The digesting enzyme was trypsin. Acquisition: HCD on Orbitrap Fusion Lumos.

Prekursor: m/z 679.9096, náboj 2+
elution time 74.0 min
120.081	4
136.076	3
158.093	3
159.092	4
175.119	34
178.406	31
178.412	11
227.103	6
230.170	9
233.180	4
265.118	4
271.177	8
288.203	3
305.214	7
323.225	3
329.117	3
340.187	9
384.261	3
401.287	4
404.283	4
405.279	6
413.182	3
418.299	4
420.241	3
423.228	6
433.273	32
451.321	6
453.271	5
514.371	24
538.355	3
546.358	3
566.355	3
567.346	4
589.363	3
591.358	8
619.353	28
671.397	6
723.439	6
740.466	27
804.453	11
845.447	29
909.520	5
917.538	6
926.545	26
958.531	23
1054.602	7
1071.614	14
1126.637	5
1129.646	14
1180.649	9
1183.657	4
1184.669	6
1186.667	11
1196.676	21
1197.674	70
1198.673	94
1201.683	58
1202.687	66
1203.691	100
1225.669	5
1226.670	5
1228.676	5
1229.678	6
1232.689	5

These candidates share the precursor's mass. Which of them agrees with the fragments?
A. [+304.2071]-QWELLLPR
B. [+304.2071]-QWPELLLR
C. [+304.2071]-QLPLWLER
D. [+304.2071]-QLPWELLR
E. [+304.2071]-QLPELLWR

Candidate B.

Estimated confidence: 0.99
Marked peaks: y1-NH3 158.09, immonium W 159.09, y1 175.12, y2-NH3 271.18, y2 288.20, intact tag 305.21, int PEL 340.19, y3-NH3 384.26, y3 401.29, a1 405.28, int WPE 413.18, b1 433.27, int PELL 453.27, y4 514.37, int PELLL 566.36, a2 591.36, b2 619.35, prec-NH3++ 671.40, y6-NH3 723.44, y6 740.47, b4 845.45, y7-NH3 909.52, y7 926.55, b5 958.53, b6 1071.61